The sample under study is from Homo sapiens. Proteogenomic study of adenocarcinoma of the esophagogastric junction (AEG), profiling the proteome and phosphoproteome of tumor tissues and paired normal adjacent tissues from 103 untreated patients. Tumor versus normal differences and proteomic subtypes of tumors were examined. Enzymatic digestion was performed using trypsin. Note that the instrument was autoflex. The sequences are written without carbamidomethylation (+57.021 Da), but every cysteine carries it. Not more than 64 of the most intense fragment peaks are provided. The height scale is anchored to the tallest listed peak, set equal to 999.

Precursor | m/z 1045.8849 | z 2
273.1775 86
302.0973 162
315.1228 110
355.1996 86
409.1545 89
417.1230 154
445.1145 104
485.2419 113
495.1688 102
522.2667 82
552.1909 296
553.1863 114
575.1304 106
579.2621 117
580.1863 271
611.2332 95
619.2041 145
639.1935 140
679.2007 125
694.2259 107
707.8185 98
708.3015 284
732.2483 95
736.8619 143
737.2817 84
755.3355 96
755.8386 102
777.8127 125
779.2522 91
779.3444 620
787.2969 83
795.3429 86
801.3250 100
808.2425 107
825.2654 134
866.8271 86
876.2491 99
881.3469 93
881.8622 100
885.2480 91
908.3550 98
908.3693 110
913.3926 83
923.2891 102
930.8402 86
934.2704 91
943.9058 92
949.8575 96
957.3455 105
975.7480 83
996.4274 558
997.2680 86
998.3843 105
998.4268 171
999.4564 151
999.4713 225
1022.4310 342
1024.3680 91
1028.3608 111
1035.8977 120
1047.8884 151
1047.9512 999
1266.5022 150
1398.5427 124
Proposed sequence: GEDDYNMDENEAESETDK (very high)
Precursor mass error: +0.5 ppm; Backbone bonds with an ion: 10 of 17; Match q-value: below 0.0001; Protein match: Golgi membrane protein 1 (GOLM1, Q8NBJ4); Protein positions: 347-364; Stretches of unproven order: G1-D3, D8-E9, S14-K18
Identified fragments: 579.2621 y5 | 708.3015 y6 +E | 779.3444 y7 +A | 908.3693 y8 +E | 1022.4310 y9 +N | 1266.5022 y11 +DE | 302.0973 b3 +GED | 417.1230 b4 +D | 580.1863 b5 +Y | 694.2259 b6 +N | 825.2654 b7 +M | 808.2425 b7-NH3 | 923.2891 b8-NH3 | 552.1909 a5 | 409.1545 int(YNM)